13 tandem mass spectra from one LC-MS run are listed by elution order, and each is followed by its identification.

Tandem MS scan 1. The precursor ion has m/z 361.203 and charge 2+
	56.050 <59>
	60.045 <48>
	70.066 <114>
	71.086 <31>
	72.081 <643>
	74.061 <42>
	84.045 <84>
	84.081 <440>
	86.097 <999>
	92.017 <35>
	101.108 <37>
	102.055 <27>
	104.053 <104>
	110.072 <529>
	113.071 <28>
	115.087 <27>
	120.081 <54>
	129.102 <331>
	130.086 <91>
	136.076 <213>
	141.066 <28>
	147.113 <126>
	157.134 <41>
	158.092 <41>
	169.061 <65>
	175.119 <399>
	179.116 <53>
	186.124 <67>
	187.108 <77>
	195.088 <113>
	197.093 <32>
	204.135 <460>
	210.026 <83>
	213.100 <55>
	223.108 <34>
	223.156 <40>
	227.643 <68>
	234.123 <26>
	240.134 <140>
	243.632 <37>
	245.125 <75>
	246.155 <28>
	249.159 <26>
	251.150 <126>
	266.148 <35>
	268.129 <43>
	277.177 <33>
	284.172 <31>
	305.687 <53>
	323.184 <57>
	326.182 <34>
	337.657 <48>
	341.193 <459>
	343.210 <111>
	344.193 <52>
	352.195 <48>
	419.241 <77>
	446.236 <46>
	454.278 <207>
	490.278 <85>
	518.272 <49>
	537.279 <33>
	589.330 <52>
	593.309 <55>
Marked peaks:
y1+ 147.11
y2+ 204.14
y3+ 341.19
y4+ 454.28
y4++ 227.64
y5++ 277.18
y6++ 305.69
b2+ 169.06
b3+ 268.13
b5+ 518.27
y1-H2O+ 129.10
y1-NH3+ 130.09
y2-H2O+ 186.12
y2-NH3+ 187.11
y3-H2O+ 323.18
a1+ 84.05
a2+ 141.07
a3+ 240.13
a5+ 490.28
parent-H2O++ 352.20
internal HG 195.09
internal LH-CO 223.16
internal LH 251.15
immonium V 72.08
immonium K-NH3 84.08
immonium L/I 86.10
immonium K 101.11
immonium H 110.07
Candidate sequences:
* [Gln->pyro-Glu]-QGVLHGK (99%)
Formula: C32H52N10O9
Explained intensity: 71%
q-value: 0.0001
Order not shown by the fragments: none

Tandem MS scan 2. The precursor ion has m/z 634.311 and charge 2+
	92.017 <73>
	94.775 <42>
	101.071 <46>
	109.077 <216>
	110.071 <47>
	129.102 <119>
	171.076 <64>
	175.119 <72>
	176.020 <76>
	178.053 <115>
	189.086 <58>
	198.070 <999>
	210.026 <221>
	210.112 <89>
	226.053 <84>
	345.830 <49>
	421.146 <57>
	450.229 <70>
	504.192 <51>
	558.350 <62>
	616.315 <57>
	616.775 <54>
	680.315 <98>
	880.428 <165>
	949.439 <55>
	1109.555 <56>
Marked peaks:
y1+ 175.12
y4+ 450.23
y6+ 680.32
y8+ 880.43
b2+ 189.09
b2-H2O+ 171.08
immonium Q 101.07
Candidate sequences:
* STAQSLTESTSR (90%)
Formula: C49H86N16O23
Explained intensity: 19%
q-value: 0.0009
Order not shown by the fragments: S1-T2, A3-Q4, S5-L6, T7-E8, S9-S11

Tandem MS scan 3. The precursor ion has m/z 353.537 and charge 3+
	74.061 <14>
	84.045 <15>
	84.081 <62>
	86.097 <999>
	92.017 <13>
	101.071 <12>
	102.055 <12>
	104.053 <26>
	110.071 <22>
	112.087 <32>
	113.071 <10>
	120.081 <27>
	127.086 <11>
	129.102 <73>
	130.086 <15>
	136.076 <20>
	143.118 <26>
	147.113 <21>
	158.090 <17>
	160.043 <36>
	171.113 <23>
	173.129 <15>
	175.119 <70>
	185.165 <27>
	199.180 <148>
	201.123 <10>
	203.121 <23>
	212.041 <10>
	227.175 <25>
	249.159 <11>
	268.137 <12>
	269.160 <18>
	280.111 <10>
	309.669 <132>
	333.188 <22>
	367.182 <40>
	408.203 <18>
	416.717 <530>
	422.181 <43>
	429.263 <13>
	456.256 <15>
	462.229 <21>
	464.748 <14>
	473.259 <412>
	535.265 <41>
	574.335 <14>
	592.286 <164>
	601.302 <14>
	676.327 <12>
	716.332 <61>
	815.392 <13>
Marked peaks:
y1+ 175.12
y3+ 333.19
y4+ 462.23
y5++ 309.67
y6++ 367.18
y7++ 416.72
y8++ 473.26
b2+ 227.18
y1-NH3+ 158.09
y5-NH3+ 601.30
y6-NH3+ 716.33
y7-NH3++ 408.20
y8-NH3++ 464.75
a2+ 199.18
immonium T 74.06
immonium E-H2O 84.05
immonium L/I 86.10
immonium E 102.06
immonium R-NH3 112.09
Candidate sequences:
* IIVDRETGR (99%)
Formula: C44H79N15O15
Explained intensity: 75%
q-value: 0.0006
Order not shown by the fragments: T7-G8

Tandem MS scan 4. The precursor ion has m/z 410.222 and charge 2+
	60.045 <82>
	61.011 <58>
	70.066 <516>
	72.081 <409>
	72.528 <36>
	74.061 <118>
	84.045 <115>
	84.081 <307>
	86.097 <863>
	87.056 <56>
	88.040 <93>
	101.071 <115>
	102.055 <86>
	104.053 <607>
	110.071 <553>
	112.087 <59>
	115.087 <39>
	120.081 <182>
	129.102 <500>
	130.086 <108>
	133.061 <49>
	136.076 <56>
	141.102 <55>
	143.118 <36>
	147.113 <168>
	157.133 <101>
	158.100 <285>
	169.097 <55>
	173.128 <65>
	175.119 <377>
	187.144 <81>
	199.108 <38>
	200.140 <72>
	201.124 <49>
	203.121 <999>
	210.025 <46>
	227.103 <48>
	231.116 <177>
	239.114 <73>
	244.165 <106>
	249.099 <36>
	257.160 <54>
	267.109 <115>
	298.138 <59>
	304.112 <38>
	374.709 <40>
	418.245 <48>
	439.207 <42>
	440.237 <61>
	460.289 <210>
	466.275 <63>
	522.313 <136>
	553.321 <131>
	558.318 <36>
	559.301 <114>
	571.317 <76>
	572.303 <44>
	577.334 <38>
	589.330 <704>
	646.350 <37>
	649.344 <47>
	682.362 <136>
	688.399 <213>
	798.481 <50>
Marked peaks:
y1+ 175.12
y4+ 460.29
y5+ 589.33
y6+ 688.40
b2+ 231.12
y2-NH3+ 257.16
y5-H2O+ 571.32
y5-NH3+ 572.30
a2+ 203.12
immonium S 60.05
immonium V 72.08
immonium E-H2O 84.05
immonium E 102.06
immonium M 104.05
immonium R-NH3 112.09
Candidate sequences:
* MVESVVR (95%)
Formula: C34H62N10O11S
Explained intensity: 41%
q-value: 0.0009
Order not shown by the fragments: S4-V6

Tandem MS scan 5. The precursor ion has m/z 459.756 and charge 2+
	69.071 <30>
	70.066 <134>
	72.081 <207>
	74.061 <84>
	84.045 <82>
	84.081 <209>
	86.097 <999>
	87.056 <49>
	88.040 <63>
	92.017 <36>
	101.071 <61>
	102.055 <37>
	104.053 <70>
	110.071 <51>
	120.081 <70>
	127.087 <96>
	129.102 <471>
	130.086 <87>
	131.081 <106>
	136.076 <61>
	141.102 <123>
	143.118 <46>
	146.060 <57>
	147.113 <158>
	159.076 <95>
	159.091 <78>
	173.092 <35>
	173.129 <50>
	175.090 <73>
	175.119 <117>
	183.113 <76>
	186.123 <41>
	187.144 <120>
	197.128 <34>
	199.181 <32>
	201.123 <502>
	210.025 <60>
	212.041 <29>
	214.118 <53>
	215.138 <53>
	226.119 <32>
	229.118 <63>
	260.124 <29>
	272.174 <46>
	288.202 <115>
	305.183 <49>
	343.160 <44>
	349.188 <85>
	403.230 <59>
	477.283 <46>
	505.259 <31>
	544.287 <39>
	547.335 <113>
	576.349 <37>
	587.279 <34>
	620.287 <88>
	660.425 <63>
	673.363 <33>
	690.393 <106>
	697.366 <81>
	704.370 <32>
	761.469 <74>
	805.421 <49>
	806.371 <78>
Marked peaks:
y1+ 147.11
y6+ 704.37
y7+ 805.42
b2+ 215.14
y1-H2O+ 129.10
y1-NH3+ 130.09
y2-NH3+ 201.12
b2-H2O+ 197.13
a2+ 187.14
immonium T 74.06
immonium Q-NH3 84.05
immonium K-NH3 84.08
immonium L/I 86.10
immonium Q 101.07
immonium W 159.09
Candidate sequences:
* ITAWQTAK (90%)
Formula: C42H67N11O12
Explained intensity: 48%
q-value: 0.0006
Order not shown by the fragments: A3-A7

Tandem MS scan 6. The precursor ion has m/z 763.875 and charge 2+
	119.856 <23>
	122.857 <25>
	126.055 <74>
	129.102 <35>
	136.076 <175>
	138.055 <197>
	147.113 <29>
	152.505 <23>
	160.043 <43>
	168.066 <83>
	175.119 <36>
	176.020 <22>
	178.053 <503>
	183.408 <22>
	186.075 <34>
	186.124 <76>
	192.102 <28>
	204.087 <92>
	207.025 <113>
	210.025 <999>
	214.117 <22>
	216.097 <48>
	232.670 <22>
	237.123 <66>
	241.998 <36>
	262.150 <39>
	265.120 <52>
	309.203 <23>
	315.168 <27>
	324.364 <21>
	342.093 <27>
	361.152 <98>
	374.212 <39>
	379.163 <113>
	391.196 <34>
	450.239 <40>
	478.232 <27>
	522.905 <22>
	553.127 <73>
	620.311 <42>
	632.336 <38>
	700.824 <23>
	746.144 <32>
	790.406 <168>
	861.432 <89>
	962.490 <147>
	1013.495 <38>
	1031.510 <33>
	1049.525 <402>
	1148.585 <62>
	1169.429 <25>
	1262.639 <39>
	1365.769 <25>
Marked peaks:
y1+ 175.12
y2+ 262.15
y3+ 391.20
y5+ 632.34
y7+ 790.41
y8+ 861.43
y9+ 962.49
y10+ 1049.53
y11+ 1148.59
y12+ 1262.64
b2+ 265.12
b3+ 379.16
b4+ 478.23
y10-H2O+ 1031.51
b3-H2O+ 361.15
a2+ 237.12
a4+ 450.24
internal TNV 315.17
immonium Y 136.08
Candidate sequences:
* YTNVSTAGTIQESR (99%)
Formula: C63H103N19O25
Explained intensity: 36%
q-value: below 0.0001
Order not shown by the fragments: Y1-T2, G8-T9, I10-Q11

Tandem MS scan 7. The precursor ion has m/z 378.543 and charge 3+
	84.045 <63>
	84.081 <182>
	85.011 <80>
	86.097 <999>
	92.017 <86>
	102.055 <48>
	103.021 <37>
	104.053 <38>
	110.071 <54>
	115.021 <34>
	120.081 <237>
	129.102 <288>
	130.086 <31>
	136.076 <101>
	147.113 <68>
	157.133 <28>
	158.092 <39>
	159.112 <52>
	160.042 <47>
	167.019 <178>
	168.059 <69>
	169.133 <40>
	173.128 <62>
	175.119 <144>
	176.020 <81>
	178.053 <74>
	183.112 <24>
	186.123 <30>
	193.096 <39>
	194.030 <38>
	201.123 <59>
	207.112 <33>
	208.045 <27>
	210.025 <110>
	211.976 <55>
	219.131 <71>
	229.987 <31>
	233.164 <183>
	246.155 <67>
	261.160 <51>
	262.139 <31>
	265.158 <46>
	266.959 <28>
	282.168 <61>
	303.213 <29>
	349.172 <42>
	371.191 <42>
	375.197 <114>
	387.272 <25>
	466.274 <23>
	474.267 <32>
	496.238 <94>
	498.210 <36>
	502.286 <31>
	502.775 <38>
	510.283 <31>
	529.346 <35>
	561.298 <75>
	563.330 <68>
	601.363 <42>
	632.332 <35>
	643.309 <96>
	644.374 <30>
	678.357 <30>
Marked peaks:
y1+ 175.12
y2+ 246.16
y3+ 375.20
y4+ 474.27
y5+ 561.30
y6+ 632.33
b2+ 201.12
b5+ 502.29
y1-NH3+ 158.09
b2-H2O+ 183.11
b4-H2O+ 371.19
a2+ 173.13
immonium E-H2O 84.05
immonium L/I 86.10
immonium E 102.06
Candidate sequences:
* ISTSLASVEAR (99%)
Formula: C47H84N14O18
Explained intensity: 36%
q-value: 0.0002
Order not shown by the fragments: I1-S2, T3-L5

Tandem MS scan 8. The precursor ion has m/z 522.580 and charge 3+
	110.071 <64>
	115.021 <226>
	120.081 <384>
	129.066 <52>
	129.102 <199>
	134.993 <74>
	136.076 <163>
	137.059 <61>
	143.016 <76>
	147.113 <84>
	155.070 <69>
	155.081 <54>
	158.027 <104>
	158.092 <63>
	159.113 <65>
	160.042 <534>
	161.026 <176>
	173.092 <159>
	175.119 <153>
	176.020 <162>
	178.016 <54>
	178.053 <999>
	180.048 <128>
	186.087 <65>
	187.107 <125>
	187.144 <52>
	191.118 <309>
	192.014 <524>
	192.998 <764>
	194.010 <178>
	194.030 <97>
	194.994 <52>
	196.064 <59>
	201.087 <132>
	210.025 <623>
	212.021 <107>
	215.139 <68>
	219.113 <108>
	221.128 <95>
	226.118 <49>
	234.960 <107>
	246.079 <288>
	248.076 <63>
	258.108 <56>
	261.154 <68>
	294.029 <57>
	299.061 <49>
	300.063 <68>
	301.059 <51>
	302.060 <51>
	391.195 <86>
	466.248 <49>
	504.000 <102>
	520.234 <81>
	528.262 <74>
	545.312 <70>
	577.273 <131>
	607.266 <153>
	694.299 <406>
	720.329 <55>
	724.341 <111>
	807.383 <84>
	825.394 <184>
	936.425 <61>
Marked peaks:
y1+ 175.12
y3+ 391.20
y4+ 520.23
y5+ 607.27
y6+ 694.30
y7+ 807.38
y8+ 936.43
b2+ 201.09
y1-NH3+ 158.09
a2+ 173.09
Candidate sequences:
* AESTIQELSSESER (90%)
Formula: C62H104N18O29
Explained intensity: 14%
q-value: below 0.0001
Order not shown by the fragments: A1-E2, S3-Q6, S12-E13

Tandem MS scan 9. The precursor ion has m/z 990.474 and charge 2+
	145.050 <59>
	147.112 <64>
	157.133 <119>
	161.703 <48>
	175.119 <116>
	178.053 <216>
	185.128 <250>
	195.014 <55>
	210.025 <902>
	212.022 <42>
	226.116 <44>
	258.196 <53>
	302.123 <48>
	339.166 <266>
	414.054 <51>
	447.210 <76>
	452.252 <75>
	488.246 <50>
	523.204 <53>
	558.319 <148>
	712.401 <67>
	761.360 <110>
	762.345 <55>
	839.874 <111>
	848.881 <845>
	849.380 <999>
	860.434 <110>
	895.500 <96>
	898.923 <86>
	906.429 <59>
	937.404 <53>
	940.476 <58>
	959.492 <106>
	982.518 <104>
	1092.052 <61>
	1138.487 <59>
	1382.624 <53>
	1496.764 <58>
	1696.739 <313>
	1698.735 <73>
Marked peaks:
y1+ 175.12
y4+ 488.25
y7+ 761.36
y8+ 860.43
y9+ 959.49
y14+ 1382.62
y17+ 1696.74
y17++ 848.88
b2+ 185.13
b10+ 906.43
y17-H2O++ 839.87
a2+ 157.13
y17++ isotope 849.38
Candidate sequences:
* ALVPGC[Carbamidomethyl]GGGHDVVAMASPER (90%)
Formula: C82H134N26O27S2
Explained intensity: 52%
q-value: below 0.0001
Order not shown by the fragments: A1-L2, P4-C6, G7-H10, A14-A16, S17-E19

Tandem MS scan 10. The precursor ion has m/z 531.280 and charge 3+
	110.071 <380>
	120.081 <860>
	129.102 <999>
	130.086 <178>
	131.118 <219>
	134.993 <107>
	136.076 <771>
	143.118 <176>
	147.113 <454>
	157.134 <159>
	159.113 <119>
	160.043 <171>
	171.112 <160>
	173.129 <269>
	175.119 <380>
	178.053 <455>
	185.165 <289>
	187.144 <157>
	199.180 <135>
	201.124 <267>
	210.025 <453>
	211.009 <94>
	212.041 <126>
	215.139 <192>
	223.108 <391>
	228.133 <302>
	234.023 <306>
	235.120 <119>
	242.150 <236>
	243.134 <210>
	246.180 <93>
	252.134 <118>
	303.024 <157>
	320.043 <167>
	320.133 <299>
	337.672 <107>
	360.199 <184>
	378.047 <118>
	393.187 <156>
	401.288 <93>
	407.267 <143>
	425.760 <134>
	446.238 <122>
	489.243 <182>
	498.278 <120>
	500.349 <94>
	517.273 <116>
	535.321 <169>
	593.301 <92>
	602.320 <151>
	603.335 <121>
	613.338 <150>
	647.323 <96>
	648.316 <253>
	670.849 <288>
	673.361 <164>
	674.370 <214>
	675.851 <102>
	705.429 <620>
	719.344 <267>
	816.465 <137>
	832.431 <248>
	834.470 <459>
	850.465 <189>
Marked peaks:
y1+ 175.12
y4+ 517.27
y5+ 648.32
y6+ 719.34
y7+ 832.43
y10++ 602.32
y11++ 675.85
b2+ 242.15
y10-H2O++ 593.30
immonium F 120.08
Candidate sequences:
* LQFDKQLAMDNIR (99%)
Formula: C69H114N20O21S
Explained intensity: 18%
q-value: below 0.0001
Order not shown by the fragments: L1-Q2, D4-Q6, D10-I12

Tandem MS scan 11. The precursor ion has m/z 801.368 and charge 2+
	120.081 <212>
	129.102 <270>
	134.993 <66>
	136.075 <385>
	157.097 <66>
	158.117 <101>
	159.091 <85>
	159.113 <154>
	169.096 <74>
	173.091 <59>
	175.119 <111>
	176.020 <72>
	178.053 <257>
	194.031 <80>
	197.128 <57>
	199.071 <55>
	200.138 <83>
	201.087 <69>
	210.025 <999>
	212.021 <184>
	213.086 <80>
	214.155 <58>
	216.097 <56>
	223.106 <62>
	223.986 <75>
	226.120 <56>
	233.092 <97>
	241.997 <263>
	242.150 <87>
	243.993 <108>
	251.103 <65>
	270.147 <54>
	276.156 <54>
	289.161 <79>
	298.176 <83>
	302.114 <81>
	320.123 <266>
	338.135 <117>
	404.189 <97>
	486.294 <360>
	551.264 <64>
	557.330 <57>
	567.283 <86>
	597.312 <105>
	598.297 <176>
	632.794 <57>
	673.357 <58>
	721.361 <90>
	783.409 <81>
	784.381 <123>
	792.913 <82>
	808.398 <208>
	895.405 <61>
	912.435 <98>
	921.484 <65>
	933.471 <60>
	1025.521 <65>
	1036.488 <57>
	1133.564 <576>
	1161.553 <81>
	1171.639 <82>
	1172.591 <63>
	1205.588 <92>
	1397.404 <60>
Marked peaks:
y1+ 175.12
y5+ 551.26
y7+ 721.36
y8+ 808.40
y9+ 921.48
y11+ 1133.56
y11++ 567.28
b2+ 251.10
b3+ 338.14
b2-H2O+ 233.09
b3-H2O+ 320.12
a2+ 223.11
immonium Y 136.08
Candidate sequences:
* YSSMPDISGLSMSAR (99%)
Formula: C66H108N18O24S2
Explained intensity: 27%
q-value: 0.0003
Order not shown by the fragments: Y1-S2, P5-D6, G9-L10, S11-A14

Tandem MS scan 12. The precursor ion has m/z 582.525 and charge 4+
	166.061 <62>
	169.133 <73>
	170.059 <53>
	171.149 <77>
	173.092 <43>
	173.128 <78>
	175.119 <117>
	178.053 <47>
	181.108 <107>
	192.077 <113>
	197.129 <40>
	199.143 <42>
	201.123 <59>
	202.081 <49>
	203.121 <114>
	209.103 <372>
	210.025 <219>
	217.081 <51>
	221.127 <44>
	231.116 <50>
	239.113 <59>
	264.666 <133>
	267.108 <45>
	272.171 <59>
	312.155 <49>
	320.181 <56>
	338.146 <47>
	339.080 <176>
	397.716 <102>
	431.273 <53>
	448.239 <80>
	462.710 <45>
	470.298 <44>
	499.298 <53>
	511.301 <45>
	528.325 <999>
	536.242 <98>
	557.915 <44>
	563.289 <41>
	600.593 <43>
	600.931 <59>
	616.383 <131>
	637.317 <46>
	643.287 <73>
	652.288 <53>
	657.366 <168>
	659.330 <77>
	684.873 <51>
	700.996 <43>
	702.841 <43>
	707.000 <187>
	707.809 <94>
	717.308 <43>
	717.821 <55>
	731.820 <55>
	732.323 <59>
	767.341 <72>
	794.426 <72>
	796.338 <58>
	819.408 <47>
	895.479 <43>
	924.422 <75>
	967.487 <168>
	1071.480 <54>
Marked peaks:
y1+ 175.12
y4+ 431.27
y5+ 528.33
y5++ 264.67
y6+ 657.37
y7+ 794.43
y7++ 397.72
y8+ 895.48
y8++ 448.24
y10++ 563.29
y18+++ 707.00
b2+ 209.10
b3+ 338.15
b8+ 924.42
b8++ 462.71
b9+ 1071.48
b9++ 536.24
b11++ 652.29
b13++ 767.34
b15+++ 600.59
y5-NH3+ 511.30
y6-H2O++ 320.18
b11-H2O++ 643.29
b12-H2O++ 707.81
a2+ 181.11
internal TH 239.11
internal HE 267.11
b15+++ isotope 600.93
Candidate sequences:
* AHEARETEFMTETHEPGKAR (99%)
Formula: C97H151N31O34S
Explained intensity: 57%
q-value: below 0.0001
Order not shown by the fragments: A1-H2, A4-E8, G17-A19

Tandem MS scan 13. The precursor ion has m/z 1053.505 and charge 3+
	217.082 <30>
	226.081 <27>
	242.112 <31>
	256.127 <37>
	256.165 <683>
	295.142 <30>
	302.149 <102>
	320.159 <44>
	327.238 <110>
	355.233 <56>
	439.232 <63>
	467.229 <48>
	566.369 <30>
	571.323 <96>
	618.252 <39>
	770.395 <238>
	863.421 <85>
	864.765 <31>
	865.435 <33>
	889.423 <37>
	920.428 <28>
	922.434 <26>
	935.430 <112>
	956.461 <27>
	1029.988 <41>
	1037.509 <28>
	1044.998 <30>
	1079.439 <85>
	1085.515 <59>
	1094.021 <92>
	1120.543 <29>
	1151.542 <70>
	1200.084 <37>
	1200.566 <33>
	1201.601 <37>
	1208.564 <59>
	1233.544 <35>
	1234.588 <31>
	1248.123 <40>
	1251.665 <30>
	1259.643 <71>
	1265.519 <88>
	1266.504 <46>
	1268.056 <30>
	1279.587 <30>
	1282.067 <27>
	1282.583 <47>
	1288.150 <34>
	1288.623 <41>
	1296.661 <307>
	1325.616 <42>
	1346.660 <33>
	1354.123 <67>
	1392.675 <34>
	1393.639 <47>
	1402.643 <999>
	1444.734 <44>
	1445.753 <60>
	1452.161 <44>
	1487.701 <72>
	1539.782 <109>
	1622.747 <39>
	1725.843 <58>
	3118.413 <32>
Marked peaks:
y6+ 865.44
y12+ 1539.78
y12++ 770.40
y14+ 1725.84
y14++ 863.42
y16++ 956.46
y17++ 1029.99
y18++ 1094.02
y19++ 1151.54
y20++ 1208.56
y21++ 1282.07
y22++ 1325.62
y23++ 1354.12
y24++ 1402.64
y25++ 1452.16
y26++ 1487.70
b3+ 256.17
b4+ 355.23
y18-NH3++ 1085.52
y24-H2O++ 1393.64
a4+ 327.24
internal PGS 242.11
internal PGSFND 618.25
Candidate sequences:
* AIAVPGSFNDQFADADIRNYAGNVWYQR (90%)
* AIAVPGSFNDQFADADIRNAYGNVWYQR (5%)
Formula: C142H204N40O43
Explained intensity: 60%
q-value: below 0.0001
Order not shown by the fragments: A1-I2, A13-D14, A15-D16, I17-G22, N23-R28

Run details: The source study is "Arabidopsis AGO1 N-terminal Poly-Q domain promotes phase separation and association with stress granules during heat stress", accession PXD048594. Material from Arabidopsis thaliana was analysed. Sample details: material: seedlings, GFP immunoprecipitate. Digestion was done with trypsin. What were the spectra measured on? Q Exactive Plus.